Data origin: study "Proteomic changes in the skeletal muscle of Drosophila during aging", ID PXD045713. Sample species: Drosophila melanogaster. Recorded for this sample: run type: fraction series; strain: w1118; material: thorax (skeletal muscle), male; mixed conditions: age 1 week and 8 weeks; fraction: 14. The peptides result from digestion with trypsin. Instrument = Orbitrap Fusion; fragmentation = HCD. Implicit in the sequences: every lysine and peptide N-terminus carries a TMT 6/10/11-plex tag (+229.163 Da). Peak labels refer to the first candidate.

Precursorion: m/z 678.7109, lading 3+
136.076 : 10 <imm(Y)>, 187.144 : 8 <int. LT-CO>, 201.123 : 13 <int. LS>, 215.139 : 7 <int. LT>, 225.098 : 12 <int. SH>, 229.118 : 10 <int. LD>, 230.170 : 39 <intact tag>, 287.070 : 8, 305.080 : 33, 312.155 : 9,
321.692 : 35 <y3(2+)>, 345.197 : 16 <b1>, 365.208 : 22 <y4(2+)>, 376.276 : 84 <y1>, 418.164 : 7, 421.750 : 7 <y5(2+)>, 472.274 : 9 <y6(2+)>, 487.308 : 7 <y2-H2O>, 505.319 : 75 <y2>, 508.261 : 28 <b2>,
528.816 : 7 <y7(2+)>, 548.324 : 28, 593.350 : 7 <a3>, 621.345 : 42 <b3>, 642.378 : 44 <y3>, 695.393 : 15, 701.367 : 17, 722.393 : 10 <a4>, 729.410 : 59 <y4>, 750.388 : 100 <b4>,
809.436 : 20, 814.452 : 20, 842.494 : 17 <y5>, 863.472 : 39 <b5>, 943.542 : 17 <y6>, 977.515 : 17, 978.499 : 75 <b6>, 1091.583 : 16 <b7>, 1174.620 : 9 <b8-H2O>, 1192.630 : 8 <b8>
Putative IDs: {"DYLELDLTLSHEK": "very strong"}
Modifications: only the fixed ones
Formula: C86[13C]8H150N18[15N]2O29
Monoisotopic mass: 2033.1087 Da
Precursor mass error: +1.1 ppm
Matched intensity: 83%
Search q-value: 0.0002